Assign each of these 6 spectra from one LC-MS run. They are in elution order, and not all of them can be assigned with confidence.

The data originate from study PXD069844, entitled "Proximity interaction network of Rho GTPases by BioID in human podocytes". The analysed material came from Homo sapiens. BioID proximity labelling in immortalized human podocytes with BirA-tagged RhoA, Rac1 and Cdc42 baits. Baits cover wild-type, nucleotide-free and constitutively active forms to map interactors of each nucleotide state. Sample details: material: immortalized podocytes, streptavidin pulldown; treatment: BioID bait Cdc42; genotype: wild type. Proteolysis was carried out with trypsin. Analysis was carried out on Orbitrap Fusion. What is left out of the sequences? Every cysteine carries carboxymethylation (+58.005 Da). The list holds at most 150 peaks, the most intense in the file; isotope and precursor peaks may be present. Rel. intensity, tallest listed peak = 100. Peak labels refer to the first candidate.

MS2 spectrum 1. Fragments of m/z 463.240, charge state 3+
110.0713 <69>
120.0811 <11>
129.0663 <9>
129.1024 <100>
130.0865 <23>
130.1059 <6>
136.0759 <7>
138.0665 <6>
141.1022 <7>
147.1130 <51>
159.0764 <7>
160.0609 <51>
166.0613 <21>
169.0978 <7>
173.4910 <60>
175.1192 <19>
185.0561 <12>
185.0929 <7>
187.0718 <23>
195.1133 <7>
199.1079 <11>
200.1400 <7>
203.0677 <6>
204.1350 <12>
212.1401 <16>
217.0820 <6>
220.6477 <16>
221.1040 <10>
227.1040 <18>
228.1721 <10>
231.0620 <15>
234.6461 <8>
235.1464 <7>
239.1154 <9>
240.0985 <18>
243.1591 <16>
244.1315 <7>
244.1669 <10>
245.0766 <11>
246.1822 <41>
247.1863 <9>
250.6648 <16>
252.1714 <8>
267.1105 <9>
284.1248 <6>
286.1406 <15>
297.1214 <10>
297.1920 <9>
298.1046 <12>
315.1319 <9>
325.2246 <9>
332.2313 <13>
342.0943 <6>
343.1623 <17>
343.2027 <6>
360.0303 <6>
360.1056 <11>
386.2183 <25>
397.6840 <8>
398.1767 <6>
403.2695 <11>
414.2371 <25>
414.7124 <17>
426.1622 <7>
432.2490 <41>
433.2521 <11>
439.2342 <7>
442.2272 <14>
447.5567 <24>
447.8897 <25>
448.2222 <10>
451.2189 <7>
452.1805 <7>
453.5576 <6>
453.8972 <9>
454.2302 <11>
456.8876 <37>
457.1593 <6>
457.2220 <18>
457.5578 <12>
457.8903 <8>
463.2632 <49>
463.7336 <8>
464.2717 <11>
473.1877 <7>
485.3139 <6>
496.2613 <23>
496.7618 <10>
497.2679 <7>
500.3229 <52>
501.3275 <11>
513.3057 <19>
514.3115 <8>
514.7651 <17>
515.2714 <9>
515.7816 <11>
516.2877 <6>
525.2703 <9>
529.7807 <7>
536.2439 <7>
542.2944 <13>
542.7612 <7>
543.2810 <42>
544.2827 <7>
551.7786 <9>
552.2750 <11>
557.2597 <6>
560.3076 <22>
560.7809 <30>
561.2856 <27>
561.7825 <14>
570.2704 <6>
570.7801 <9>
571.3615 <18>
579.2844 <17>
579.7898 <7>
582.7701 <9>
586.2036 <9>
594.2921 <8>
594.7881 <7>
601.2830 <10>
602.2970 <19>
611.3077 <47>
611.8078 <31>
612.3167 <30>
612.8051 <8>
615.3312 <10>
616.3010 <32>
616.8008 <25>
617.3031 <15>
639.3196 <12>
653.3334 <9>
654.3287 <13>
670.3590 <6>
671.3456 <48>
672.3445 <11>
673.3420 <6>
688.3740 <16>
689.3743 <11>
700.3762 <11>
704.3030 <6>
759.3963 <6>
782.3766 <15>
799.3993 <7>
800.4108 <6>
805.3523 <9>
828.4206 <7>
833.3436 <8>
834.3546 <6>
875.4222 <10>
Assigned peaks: 129.10 = y1-18; 147.11 = y1; 543.28 = y5-17; 246.18 = y2; 414.24 = y4-17; 130.09 = y1-17; 560.31 = y5; 542.29 = y5-18; 515.78 = y10-17(2+); 228.17 = y2-18; 247.19 = y2 iso1; 544.28 = y5-17 iso1; 828.42 = b8; 800.41 = a8; 130.11 = y1-18 iso1; 516.29 = y10-17(2+) iso1
Best match: QPDSLSSIENAVK
Chance of being right: 90%
Cleavages seen: 3 of 12

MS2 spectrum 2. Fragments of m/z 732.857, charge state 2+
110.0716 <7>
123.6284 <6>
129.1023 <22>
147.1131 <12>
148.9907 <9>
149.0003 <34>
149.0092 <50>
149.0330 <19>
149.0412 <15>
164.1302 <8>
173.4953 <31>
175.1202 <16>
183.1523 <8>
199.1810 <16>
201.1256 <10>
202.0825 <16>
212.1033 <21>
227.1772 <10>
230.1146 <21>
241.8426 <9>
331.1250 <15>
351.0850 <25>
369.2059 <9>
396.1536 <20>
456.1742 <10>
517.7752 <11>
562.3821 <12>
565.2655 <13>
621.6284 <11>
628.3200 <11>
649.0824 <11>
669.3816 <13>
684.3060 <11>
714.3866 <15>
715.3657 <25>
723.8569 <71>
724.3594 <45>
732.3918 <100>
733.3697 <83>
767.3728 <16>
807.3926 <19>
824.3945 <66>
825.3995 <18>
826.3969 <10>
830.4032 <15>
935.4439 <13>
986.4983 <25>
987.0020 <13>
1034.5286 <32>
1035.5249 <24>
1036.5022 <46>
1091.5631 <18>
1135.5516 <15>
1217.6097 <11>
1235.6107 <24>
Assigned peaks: 723.86 = p-18(2+); 824.39 = y7; 724.36 = p-18(2+) iso1; 1034.53 = y9; 1035.52 = y9 iso1; 1235.61 = y12; 212.10 = b2-18; 230.11 = b2; 1091.56 = y10; 825.40 = y7 iso1; 767.37 = y6; 202.08 = int. GSG; 175.12 = y1; 1217.61 = y12-18; 517.78 = y9(2+); 826.40 = y7 iso2
Best match: QTGSGPLGNSYVER
Chance of being right: 90%
Cleavages seen: 6 of 13

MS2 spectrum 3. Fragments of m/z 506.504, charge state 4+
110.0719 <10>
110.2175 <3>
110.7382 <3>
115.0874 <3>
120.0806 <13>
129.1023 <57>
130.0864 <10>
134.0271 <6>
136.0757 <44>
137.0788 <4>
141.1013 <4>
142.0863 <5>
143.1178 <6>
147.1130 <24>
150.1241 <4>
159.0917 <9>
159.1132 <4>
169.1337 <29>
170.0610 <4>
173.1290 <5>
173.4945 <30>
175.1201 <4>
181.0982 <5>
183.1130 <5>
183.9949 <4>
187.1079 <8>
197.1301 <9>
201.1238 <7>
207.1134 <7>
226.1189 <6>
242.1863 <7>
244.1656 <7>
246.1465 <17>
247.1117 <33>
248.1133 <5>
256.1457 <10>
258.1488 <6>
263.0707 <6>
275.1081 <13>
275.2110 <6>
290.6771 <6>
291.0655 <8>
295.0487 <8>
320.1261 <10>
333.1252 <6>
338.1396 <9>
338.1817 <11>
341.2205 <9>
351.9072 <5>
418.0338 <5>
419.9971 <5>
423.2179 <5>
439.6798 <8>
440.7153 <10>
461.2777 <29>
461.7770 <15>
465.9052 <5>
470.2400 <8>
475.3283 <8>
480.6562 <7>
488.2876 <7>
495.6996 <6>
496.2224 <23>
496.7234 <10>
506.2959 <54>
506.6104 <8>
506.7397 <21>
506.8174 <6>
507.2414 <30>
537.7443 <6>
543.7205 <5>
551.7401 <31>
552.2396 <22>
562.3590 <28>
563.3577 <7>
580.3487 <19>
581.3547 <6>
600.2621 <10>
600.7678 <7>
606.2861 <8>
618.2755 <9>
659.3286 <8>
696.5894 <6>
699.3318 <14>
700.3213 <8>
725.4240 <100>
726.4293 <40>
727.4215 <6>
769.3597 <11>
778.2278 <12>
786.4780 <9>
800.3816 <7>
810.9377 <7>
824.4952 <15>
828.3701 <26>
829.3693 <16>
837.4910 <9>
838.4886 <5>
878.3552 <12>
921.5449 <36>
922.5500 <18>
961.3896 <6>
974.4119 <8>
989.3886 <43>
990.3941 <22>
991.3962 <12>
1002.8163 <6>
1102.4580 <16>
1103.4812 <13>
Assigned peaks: 725.42 = y6; 129.10 = y1-18; 136.08 = immonium Y; 726.43 = y6 iso1; 921.54 = y8; 247.11 = a2; 551.74 = b9(2+); 461.28 = y8(2+); 562.36 = y5; 147.11 = y1; 552.24 = b9(2+) iso1; 922.55 = y8 iso1; 1102.46 = b9; 824.50 = y7; 461.78 = y8(2+) iso1; 275.11 = b2; 600.26 = b10(2+); 320.13 = int. YSS-18; 130.09 = y1-17; 338.14 = int. YSS; 659.33 = b5; 475.33 = y4; 974.41 = b8; 600.77 = b10(2+) iso1; 563.36 = y5 iso1; 275.21 = y2; 248.11 = a2 iso1; 423.22 = y11(3+); 159.11 = y4(3+); 137.08 = immonium Y iso1
Best match: ICEVRPCGQPVYSSLKK
Chance of being right: 99%
Cleavages seen: 11 of 16

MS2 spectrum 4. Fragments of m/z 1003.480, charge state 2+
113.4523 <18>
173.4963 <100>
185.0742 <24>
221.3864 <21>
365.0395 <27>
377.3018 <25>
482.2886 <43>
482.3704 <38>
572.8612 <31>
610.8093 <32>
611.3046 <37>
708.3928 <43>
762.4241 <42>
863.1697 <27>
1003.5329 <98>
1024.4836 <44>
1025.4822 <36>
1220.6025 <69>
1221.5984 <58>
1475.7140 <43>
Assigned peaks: 1220.60 = y10; 1221.60 = y10 iso1; 1024.48 = y8; 1475.71 = y13; 762.42 = y6; 1025.48 = y8 iso1; 610.81 = y10(2+)
Best match: TVDSQGPTPVCTPTFLER
Chance of being right: 60%

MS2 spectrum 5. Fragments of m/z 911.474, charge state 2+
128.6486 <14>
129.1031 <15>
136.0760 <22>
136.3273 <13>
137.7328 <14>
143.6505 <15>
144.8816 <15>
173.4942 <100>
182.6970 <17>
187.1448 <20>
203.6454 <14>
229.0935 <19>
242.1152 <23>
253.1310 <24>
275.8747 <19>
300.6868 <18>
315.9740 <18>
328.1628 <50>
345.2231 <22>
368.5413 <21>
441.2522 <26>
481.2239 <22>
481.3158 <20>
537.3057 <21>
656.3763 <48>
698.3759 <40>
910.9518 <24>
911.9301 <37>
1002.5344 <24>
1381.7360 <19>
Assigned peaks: 328.16 = b3; 698.38 = y6; 441.25 = b4; 537.31 = b5-17; 229.09 = b2; 129.10 = y1-18
Best match: NNVLIVCVPNPPIDEK
Chance of being right: 90%
Cleavages seen: 4 of 15

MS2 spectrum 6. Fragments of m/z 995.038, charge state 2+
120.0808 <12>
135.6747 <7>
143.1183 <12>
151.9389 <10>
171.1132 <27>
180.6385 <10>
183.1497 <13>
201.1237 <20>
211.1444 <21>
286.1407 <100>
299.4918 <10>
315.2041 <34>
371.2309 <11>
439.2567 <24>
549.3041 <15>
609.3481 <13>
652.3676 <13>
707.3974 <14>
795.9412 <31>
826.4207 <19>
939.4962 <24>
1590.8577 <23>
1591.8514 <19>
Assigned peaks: 286.14 = b3; 315.20 = y3; 171.11 = b2; 939.50 = y8; 439.26 = int. LDIP; 1590.86 = y14; 211.14 = int. IP; 201.12 = y2-17; 1591.85 = y14 iso1; 549.30 = y5; 183.15 = int. IP-28; 652.37 = int. PLLDNV; 143.12 = a2; 120.08 = immonium F
Best match: GLDIPLLDNVINYSFPAK
Chance of being right: 90%
Cleavages seen: 6 of 17